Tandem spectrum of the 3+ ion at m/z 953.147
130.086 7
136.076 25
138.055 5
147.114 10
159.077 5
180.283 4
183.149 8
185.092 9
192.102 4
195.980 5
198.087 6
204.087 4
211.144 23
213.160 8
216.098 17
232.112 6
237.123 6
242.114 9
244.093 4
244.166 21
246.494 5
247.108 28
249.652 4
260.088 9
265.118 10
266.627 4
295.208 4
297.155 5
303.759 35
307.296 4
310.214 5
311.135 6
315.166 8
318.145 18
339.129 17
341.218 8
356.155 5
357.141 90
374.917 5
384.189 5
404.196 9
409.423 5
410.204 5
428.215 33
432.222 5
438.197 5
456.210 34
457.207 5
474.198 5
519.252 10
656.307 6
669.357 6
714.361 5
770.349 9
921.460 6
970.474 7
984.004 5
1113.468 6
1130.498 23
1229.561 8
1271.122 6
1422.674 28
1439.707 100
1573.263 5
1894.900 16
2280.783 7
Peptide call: YTASSQVLLPSGDVPLVC[+57.0215]TVNHSNGNK [0.90]
Modified residues: carbamidomethylation on C18; Chemical formula: C122H197N35O42S; Matched intensity: 60%; Bond coverage: 11 of 26; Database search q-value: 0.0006; Organism: Equus caballus; Stretches of unproven order: Y1-T2, A3-L9, P10-V14, P15-L16, T19-V20, N24-N26
Peak assignments: y13 (1439.707), int(PSGD) (357.141), int(PSGDV) (456.210), b2-H2O (247.108), y13-NH3 (1422.674), immonium Y (136.076), y10 (1130.498), b3-H2O (318.145), y18 (1894.900), b2 (265.118), y1 (147.114), y5 (519.252), int(SGD) (260.088), int(PSG) (242.114), y7 (770.349), int(SQV) (315.166), y11 (1229.561), int(QVL) (341.218), y1-NH3 (130.086), y9 (970.474), y6 (656.307), y10-NH3 (1113.468), a2 (237.123), y4 (432.222), int(SQV-H2O) (297.155), int(VPL) (310.214)

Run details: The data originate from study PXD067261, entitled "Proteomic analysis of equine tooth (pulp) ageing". Source species: Equus caballus. The sample: material: dental pulp of cheek tooth; extract: guanidine hydrochloride extract. Proteins were subjected to digestion with trypsin. Tandem mass spectra were obtained on Q Exactive HF.